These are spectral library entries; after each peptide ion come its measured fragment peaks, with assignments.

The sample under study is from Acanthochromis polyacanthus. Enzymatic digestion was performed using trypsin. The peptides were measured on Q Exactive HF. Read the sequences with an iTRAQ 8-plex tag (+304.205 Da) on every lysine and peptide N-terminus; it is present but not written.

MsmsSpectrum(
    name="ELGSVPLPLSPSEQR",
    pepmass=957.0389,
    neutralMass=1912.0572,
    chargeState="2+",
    peakList=[(139.09, 9), (143.10, 16), (145.11, 13), (147.11, 11), (149.12, 12), (161.11, 10), (163.10, 8), (166.10, 9), (175.12, 36, "y1"), (201.18, 37), (205.19, 11), (213.35, 10), (219.19, 12), (223.20, 8), (303.18, 15, "y2"), (434.25, 95, "b1"), (531.58, 8), (547.34, 35, "b2"), (604.36, 12, "b3"), (616.31, 23, "y5"), (673.38, 24, "b4-H2O"), (691.39, 46, "b4"), (703.35, 9, "y6"), (762.46, 9, "a5"), (772.45, 25, "b5-H2O"), (790.46, 37, "b5"), (913.48, 36, "y8"), (1000.59, 9, "b7"), (1123.61, 100, "y10"), (1366.73, 26, "y13"), (1479.81, 15, "y14"), (1608.83, 30), (1609.85, 33)]
)
Probability: 99%

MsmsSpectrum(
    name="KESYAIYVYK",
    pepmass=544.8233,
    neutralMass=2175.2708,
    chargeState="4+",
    peakList=[(110.07, 8), (129.10, 2), (136.08, 100, "immonium Y"), (139.09, 3), (141.10, 1), (143.10, 4), (145.11, 5), (147.11, 2), (149.12, 4), (175.12, 1), (201.18, 18), (203.18, 3), (205.19, 7), (215.12, 1), (219.19, 14), (221.19, 2), (223.20, 6), (235.14, 8), (305.21, 4, "whole tag"), (418.30, 4), (450.31, 1), (451.32, 22, "y1"), (558.82, 1, "b4^2"), (594.34, 7, "b5^2"), (613.37, 2), (614.38, 23, "y2"), (650.89, 5, "b6^2"), (713.44, 4, "y3")]
)
Probability: 99%

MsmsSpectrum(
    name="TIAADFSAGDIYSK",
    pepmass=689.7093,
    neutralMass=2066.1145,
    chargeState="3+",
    peakList=[(136.08, 60, "immonium Y"), (139.09, 18), (141.09, 9), (141.10, 19), (143.10, 35), (145.11, 31), (147.11, 29), (149.12, 21), (157.10, 7), (159.08, 8), (160.09, 7), (161.11, 22), (162.09, 7), (163.10, 22), (163.11, 4), (165.12, 10), (166.10, 7), (171.08, 6), (175.12, 16), (201.12, 8), (201.18, 100), (203.18, 19), (205.19, 30), (209.14, 9), (215.14, 6), (216.10, 8, "SAG internal"), (217.13, 6), (219.19, 80), (221.19, 13), (223.20, 26), (244.09, 9, "AGD internal"), (253.08, 9), (305.21, 30, "whole tag"), (331.12, 10, "SAGD internal"), (372.22, 8), (388.25, 7), (404.28, 15), (406.26, 15, "b1"), (418.29, 19), (434.25, 19), (451.32, 75, "y1"), (519.34, 22, "b2"), (520.34, 6, "y2-H2O"), (538.35, 39, "y2"), (547.34, 8), (548.36, 10), (550.39, 7), (565.36, 13), (590.38, 15, "b3"), (618.38, 7), (661.42, 13, "b4"), (701.41, 35, "y3"), (758.43, 11, "b5-H2O"), (776.45, 47, "b5"), (861.46, 7), (862.46, 7), (875.51, 11), (923.51, 12, "b6"), (992.53, 9, "b7-H2O"), (1010.54, 7, "b7"), (1023.58, 10), (1073.58, 8), (1075.55, 8), (1253.63, 19, "b10")]
)
Probability: 99%

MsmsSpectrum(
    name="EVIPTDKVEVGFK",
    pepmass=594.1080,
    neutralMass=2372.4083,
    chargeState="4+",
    peakList=[(102.06, 3, "immonium E"), (110.07, 9), (129.10, 4), (136.07, 3), (139.09, 17), (141.09, 5), (141.10, 17), (143.10, 28), (145.11, 21), (147.11, 23), (149.12, 16), (157.10, 11), (159.10, 3), (161.11, 16), (165.12, 11), (171.11, 5), (175.12, 27), (177.10, 4), (183.11, 3), (183.15, 4), (187.13, 3), (188.11, 4), (190.10, 3), (199.11, 3), (201.12, 3), (201.18, 82), (203.18, 18), (205.19, 26), (212.66, 5), (219.19, 56), (221.19, 9), (223.20, 18), (227.10, 3), (229.12, 5), (237.61, 3), (304.23, 3), (304.27, 3), (305.16, 4), (305.21, 28, "whole tag"), (314.13, 4, "PTD internal"), (388.28, 8), (390.30, 4), (418.29, 20), (433.25, 3, "y5-H2O^2"), (434.25, 65, "b1"), (451.32, 34, "y1"), (475.31, 10), (505.32, 13, "a2"), (515.31, 3, "b2-H2O"), (532.32, 31), (533.32, 100, "b2"), (588.40, 4), (598.38, 9, "y2"), (608.86, 3), (645.41, 3), (646.41, 31, "b3"), (655.40, 26, "y3"), (741.39, 3), (746.44, 4), (754.47, 9, "y4"), (758.42, 23), (845.50, 5, "PTDKV internal"), (883.51, 4, "y5")]
)
Probability: 99%

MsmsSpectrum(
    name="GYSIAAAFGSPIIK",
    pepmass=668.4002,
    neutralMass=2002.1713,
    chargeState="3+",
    peakList=[(101.07, 4), (104.05, 12), (136.08, 6, "immonium Y"), (139.09, 17), (141.09, 6), (141.10, 15), (143.10, 29), (145.06, 4, "GS internal"), (145.11, 29), (147.11, 16), (149.12, 15), (157.10, 13, "SP-CO internal"), (161.11, 5), (165.12, 4), (183.15, 58, "PI-CO internal"), (185.09, 5, "SP internal"), (191.12, 3, "AF-CO internal"), (201.18, 66), (203.18, 6), (205.10, 12, "FG internal"), (205.19, 17), (211.14, 32, "PI internal"), (212.56, 11), (213.09, 4), (219.11, 7, "AF internal"), (219.19, 47), (221.19, 5), (223.20, 22), (224.10, 4), (233.13, 5), (259.09, 4), (262.12, 5), (292.13, 4, "FGS internal"), (305.21, 19, "whole tag"), (362.23, 10, "b1"), (398.73, 6), (418.30, 4), (450.31, 4), (451.32, 100, "y1"), (525.29, 13, "b2"), (550.39, 6), (563.40, 5), (564.40, 57, "y2"), (579.37, 5), (594.31, 17, "b3-H2O"), (612.33, 24, "b3"), (649.34, 4), (677.48, 5, "y3"), (678.46, 5), (694.41, 5), (707.40, 4, "b4-H2O"), (721.40, 18), (724.41, 4), (725.41, 26, "b4"), (726.41, 5), (774.54, 34, "y4"), (780.38, 6), (796.45, 46, "b5"), (834.48, 13), (867.49, 34, "b6"), (879.45, 14), (918.60, 7, "y6"), (938.52, 40, "b7"), (1140.57, 5)]
)
Probability: 99%

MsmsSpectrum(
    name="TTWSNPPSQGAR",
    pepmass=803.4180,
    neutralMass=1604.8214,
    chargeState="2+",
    peakList=[(112.09, 5, "immonium R-NH3"), (130.06, 4), (139.09, 7), (141.09, 5), (141.10, 16), (143.10, 20), (145.10, 6), (145.11, 28), (147.11, 22), (149.12, 8), (157.10, 4), (158.09, 4, "y1-NH3"), (159.09, 5, "immonium W"), (165.12, 4), (175.12, 41, "y1"), (201.18, 63), (203.18, 11), (205.19, 18), (219.19, 32), (221.19, 5), (223.20, 7), (246.16, 4, "y2"), (286.15, 4, "y3-NH3"), (303.18, 12, "y3"), (305.21, 7, "whole tag"), (362.23, 21), (388.25, 48), (406.26, 40, "b1"), (431.24, 4, "y4"), (445.27, 6), (463.27, 5), (471.28, 11), (489.29, 16, "b2-H2O"), (507.30, 24, "b2"), (615.32, 20, "y6"), (647.37, 4), (652.34, 7), (665.39, 14, "a3"), (675.37, 5, "b3-H2O"), (693.38, 6, "b3"), (695.35, 44, "y7-NH3"), (712.37, 100, "y7"), (780.41, 5, "b4"), (794.91, 7, "precursor-NH3^2"), (795.40, 4), (809.39, 6, "y8-NH3"), (826.41, 23, "y8"), (866.45, 5), (876.44, 12, "b5-H2O"), (893.46, 4), (894.46, 50, "b5"), (896.45, 4), (913.45, 39, "y9"), (991.51, 5, "b6"), (1099.53, 36, "y10"), (1200.58, 51, "y11"), (1202.57, 7), (1257.59, 5), (1258.60, 6), (1301.62, 97), (1387.64, 12), (1461.71, 13), (1465.72, 13)]
)
Probability: 99%